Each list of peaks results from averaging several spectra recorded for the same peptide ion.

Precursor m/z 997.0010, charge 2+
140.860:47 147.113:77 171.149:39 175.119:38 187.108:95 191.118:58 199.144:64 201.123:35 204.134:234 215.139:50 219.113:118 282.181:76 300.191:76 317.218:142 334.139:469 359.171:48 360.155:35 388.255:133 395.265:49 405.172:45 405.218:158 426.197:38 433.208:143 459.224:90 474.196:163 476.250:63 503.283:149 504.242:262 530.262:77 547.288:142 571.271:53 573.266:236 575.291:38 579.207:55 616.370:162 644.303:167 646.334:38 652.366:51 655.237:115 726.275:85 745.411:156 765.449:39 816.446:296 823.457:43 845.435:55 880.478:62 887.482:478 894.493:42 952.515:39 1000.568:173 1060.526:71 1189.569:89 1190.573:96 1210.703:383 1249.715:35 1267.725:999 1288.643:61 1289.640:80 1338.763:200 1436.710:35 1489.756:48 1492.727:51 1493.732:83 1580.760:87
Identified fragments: y(1) (147.11) | y(2)-NH3 (187.11) | a(2) (191.12) | y(2) (204.13) | b(2) (219.11) | y(3)-NH3 (300.19) | y(3) (317.22) | b(3) (334.14) | y(4) (388.26) | int(PLLA) (395.27) | a(4) (405.22) | b(4) (433.21) | a(5) (476.25) | y(5) (503.28) | b(5) (504.24) | y(6) (616.37) | b(6) (655.24) | b(7) (726.28) | y(7) (745.41) | y(8) (816.45) | y(9) (887.48) | y(10) (1000.57) | y(12) (1210.70) | y(13)-H2O (1249.72) | y(13) (1267.73) | y(14) (1338.76) | y(15) (1489.76)
Sequence: FADVAC[Trioxidation]AGPLLAAELDALGK
Match probability: 99%
Mods: trioxidation on C6
Matched intensity: 68%
Bonds covered: 17 of 19
Source protein: Phosphoglycerate kinase (pgk, P0A799)
Protein positions: 157-176
Residues the ladder does not order: F1-A2, P9-L10

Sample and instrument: The biological material was derived from Escherichia coli. The fragments were produced by HCD.